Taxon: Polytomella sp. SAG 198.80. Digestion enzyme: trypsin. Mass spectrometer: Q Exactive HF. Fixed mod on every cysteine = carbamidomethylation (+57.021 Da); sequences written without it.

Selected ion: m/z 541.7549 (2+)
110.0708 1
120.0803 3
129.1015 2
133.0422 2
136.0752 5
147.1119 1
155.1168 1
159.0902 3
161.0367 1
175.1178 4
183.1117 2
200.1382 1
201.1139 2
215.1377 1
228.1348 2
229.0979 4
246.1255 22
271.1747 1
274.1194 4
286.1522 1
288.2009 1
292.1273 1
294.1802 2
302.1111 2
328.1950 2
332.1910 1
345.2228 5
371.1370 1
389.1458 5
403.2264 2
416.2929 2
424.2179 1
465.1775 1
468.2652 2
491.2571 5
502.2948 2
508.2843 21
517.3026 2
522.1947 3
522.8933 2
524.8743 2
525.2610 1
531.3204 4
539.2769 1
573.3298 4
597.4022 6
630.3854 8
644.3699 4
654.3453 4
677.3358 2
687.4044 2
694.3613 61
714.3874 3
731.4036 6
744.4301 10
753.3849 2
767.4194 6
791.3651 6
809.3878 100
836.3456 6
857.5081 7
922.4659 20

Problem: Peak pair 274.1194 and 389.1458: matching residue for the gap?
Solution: The gap equals 115.0264 and corresponds to aspartate (D), which has a residue mass of 115.0269.

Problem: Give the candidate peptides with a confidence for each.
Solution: CLDWYGLR
Conf.: 99%

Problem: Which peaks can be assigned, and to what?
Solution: a1 (133.0422), Imm-Y (136.0752), Imm-W (159.0902), y1 (175.1178), a2 (246.1255), y2-NH3 (271.1747), b2 (274.1194), y2 (288.2009), internal DW (302.1111), y3-NH3 (328.1950), y3 (345.2228), b3-H2O (371.1370), b3 (389.1458), y4-NH3 (491.2571), y4 (508.2843), internal DWYG (522.1947), y5-NH3 (677.3358), y5 (694.3613), y6 (809.3878), y7 (922.4659)

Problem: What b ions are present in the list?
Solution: b2 and b3.